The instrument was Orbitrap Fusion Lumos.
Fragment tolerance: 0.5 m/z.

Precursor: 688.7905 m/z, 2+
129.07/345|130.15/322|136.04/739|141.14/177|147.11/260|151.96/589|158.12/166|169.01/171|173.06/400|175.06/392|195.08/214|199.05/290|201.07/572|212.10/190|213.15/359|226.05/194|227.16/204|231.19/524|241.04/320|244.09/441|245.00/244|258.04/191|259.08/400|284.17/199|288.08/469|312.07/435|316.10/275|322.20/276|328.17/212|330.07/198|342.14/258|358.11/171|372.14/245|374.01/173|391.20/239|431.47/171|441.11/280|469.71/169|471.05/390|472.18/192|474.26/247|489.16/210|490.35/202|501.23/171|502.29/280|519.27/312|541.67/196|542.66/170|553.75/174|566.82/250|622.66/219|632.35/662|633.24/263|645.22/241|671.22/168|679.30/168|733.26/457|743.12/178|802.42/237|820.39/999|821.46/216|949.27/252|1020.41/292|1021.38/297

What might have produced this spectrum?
{"EEAESTLQS(+79.97)FR": "99%"}

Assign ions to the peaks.
y1-NH3 = 158.12; y1 = 175.06; a2 = 231.19; b2-H2O = 241.04; b2 = 259.08; b3-H2O = 312.07; y2 = 322.20; b3 = 330.07; y3-H3PO4 = 391.20; b4-H2O = 441.11; y3 = 489.16; y4-H3PO4 = 519.27; y5-H3PO4 = 632.35; y5-H3PO4 M+1 = 633.24; y6-H3PO4 = 733.26; y7-H3PO4 = 820.39; y7-H3PO4 M+1 = 821.46; y9-H3PO4 = 1020.41